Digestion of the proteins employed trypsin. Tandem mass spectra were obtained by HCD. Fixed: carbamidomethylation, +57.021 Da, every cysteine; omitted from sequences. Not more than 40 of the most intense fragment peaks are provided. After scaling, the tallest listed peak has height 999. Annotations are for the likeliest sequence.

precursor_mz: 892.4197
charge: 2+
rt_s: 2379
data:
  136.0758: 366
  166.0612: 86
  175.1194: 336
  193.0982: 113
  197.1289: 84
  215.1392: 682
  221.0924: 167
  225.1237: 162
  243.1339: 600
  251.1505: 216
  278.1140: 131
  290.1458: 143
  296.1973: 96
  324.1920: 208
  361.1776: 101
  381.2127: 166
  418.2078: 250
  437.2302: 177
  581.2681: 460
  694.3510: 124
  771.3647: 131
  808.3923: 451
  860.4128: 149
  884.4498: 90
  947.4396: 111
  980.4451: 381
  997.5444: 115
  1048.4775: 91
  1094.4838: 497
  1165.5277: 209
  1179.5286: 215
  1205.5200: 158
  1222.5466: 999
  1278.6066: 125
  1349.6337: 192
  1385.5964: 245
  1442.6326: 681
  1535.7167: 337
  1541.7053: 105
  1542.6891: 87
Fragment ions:
m/z 175.1194: y1+ +R
m/z 290.1458: y2+ +D
m/z 418.2078: y3+ +Q
m/z 581.2681: y4+ +Y
m/z 694.3510: y5+ +I
m/z 808.3923: y6+ +N
m/z 980.4451: y8+ +GD
m/z 1094.4838: y9+ +N
m/z 1165.5277: y10+ +A
m/z 1222.5466: y11+ +G
m/z 1385.5964: y12+ +Y
m/z 1442.6326: y13+ +G
m/z 1541.7053: y14+ +V
m/z 771.3647: y14++
m/z 243.1339: b2+ +EL
m/z 1205.5200: y11-NH3+
m/z 225.1237: b2-H2O+
m/z 324.1920: b3-H2O+
m/z 381.2127: b4-H2O+
m/z 215.1392: a2+
m/z 193.0982: internal GY-CO
m/z 221.0924: internal GY
m/z 278.1140: internal GYG
m/z 136.0758: Imm-Y
Candidate sequences:
- ELVGYGANGDNIYQDR - 0.99
Theoretical neutral mass: 1782.8173 Da
Precursor mass error: +4.2 ppm
Bond coverage: 13 of 15
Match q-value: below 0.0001
Measured neutral mass: 1782.825 Da